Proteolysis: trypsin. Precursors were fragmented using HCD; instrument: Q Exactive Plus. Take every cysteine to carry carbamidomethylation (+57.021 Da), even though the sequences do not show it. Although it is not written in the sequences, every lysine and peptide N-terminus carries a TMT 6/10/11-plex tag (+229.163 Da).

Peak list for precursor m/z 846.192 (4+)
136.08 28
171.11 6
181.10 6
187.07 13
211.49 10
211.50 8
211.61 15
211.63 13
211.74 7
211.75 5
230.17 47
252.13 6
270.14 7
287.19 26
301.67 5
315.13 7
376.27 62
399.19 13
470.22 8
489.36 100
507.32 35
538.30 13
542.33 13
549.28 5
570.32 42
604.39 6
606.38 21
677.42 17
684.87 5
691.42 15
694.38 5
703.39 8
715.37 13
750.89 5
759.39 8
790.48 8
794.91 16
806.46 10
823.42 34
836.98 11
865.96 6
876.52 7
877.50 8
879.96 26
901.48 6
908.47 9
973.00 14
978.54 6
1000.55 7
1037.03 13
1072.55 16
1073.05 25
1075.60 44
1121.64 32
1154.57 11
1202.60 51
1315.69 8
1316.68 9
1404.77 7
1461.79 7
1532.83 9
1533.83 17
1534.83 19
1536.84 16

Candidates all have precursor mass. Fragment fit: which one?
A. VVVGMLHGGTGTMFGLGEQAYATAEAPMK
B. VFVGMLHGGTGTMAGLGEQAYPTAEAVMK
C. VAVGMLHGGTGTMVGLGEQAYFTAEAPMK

It's B: VFVGMLHGGTGTMAGLGEQAYPTAEAVMK.

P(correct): 99%
Ion assignments:
- 136.08: imm. Y
- 171.11: GL internal
- 187.07: GE internal
- 230.17: cleaved tag
- 252.13: PTA-H2O internal
- 270.14: PTA internal
- 315.13: GEQ internal
- 376.27: y1+
- 399.19: PTAE internal
- 470.22: PTAEA internal
- 507.32: y2+
- 538.30: y8++
- 606.38: y3+
- 677.42: y4+
- 684.87: b12-H2O++
- 759.39: b13++
- 794.91: b14++
- 806.46: y5+
- 823.42: b15++
- 876.52: b6+
- 877.50: y6+
- 879.96: b16++
- 908.47: b17++
- 973.00: b18++
- 978.54: y7+
- 1037.03: b19++
- 1072.55: b20++
- 1073.05: b20++ isotope
- 1075.60: y8+
- 1202.60: b22++